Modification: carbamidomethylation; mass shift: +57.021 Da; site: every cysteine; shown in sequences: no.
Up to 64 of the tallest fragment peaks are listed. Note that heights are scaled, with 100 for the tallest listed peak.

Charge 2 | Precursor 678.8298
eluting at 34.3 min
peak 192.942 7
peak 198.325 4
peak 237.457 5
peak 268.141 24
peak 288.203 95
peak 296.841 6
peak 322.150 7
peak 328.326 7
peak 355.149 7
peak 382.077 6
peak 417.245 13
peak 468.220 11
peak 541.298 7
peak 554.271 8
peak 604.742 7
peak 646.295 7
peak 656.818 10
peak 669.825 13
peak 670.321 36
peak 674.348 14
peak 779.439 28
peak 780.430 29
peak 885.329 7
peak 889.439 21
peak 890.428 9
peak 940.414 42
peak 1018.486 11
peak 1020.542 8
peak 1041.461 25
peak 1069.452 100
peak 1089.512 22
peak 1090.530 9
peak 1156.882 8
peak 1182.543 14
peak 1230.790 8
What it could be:
- [-17.0265]-QRAENTQEELR, confident
Intensity explained: 71% | Bonds covered: 7 of 10 | Species: Homo sapiens | Observed mass: 1355.645 Da
Peak labels: 268.141 (b2+), 288.203 (y2+), 322.150 (b3-NH3+), 417.245 (y3+), 468.220 (b4+), 669.825 (parent-H2O++), 670.321 (parent-NH3++), 674.348 (y5+), 889.439 (y7+), 940.414 (b8+), 1018.486 (y8+), 1041.461 (a9+), 1069.452 (b9+), 1089.512 (y9+), 1182.543 (b10+)

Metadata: The biological material was derived from Homo sapiens. Recorded for this sample: run type: fraction series; material: cell lysate tryptic digest; method: 2D SCX-RP UHPLC-MS/MS, long gradients; fraction: SCX 20 mM salt step. Proteins were cut into peptides with trypsin. The spectra were recorded with HCD fragmentation.